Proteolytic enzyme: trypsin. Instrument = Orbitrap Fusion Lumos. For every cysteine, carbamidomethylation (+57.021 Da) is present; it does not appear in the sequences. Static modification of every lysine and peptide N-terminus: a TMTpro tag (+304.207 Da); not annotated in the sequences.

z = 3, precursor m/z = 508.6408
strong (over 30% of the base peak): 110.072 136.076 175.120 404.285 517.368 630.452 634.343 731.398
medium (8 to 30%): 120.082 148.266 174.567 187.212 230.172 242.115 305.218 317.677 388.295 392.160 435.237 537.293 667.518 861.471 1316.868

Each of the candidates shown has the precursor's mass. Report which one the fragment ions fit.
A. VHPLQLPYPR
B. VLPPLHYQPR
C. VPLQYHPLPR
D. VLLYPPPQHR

Choose D, VLLYPPPQHR.

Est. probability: 99%
Fragment annotation:
175.120,y1
537.293,y4
634.343,y5
317.677,y5++
731.398,y6
404.285,b1
517.368,b2
630.452,b3
110.072,immonium H
136.076,immonium Y
305.218,cleaved tag